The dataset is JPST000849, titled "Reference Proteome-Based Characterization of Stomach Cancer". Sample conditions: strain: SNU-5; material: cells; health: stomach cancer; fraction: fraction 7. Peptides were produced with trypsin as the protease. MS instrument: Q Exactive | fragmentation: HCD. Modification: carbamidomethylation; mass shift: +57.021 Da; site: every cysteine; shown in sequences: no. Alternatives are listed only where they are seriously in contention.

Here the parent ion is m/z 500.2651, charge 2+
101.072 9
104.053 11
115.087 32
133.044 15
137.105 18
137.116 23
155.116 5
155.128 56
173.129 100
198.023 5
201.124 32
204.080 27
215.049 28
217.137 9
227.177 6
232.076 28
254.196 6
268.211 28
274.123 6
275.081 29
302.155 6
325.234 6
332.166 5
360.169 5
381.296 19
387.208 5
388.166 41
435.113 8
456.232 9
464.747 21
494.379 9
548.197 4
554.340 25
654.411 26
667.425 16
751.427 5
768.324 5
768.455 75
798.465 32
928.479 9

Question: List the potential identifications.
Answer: ACNCLLLK[+8.0142] - 99%

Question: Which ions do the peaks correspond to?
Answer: 133.04: imm(C(cam)); 137.12: y1-H2O; 155.13: y1; 204.08: a2; 232.08: b2; 268.21: y2; 381.30: y3; 387.21: int CLL; 388.17: int NCL; 435.11: int CNC; 456.23: y7-NH3²⁺; 464.75: y7²⁺; 494.38: y4; 548.20: int CNCL; 654.41: y5; 751.43: y6-NH3; 768.46: y6; 928.48: y7

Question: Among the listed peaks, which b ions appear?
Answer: b2.